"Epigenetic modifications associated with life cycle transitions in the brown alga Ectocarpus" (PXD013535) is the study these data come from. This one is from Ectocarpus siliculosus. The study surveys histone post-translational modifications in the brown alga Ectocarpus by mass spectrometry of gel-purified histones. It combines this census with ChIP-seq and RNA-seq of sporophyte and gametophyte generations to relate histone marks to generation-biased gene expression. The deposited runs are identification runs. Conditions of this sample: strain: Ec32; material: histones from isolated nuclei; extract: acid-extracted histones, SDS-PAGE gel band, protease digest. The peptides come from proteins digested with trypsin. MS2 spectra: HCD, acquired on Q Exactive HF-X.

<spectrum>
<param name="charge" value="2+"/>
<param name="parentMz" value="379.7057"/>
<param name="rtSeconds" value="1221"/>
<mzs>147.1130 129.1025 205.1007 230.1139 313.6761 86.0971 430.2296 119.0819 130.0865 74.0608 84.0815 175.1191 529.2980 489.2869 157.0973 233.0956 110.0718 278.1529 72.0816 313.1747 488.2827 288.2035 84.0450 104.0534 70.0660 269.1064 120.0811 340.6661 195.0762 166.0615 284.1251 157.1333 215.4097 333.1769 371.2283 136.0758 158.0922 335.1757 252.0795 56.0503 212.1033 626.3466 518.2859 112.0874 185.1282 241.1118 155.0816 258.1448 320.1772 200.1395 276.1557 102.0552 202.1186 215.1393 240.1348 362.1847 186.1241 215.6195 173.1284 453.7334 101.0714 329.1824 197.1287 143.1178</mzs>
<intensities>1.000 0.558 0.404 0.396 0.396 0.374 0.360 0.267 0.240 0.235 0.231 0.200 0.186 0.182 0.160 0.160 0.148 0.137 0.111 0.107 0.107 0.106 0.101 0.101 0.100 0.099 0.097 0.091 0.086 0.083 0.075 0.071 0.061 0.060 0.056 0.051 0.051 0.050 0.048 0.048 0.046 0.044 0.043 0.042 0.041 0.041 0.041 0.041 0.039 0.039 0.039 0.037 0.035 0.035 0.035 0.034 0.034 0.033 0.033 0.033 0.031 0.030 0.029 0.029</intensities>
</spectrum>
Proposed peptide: TQVPGEK
Match confidence: near certain, 98%
Precursor error: -0.2 ppm
Bonds covered: 5 of 6
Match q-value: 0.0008
Protein: Uncharacterized protein (Esi_0061_0001, D8LQV9)
Location: 114-120
Taxon: Ectocarpus siliculosus
Order taken from the database: T1-Q2
Annotation: imm P (70.0660), imm V (72.0816), a1+ (74.0608), imm E-H2O (84.0450), imm K-NH3 (84.0815), imm Q (101.0714), imm E (102.0552), y1-H2O+ (129.1025), y1-NH3+ (130.0865), y1+ (147.1130), a2+ (202.1186), b2-H2O+ (212.1033), y4++ (215.6195), b2+ (230.1139), y2-H2O+ (258.1448), y2+ (276.1557), int(PGE) (284.1251), y6-H2O++ (320.1772), b3+ (329.1824), y3+ (333.1769), y4+ (430.2296), y5+ (529.2980)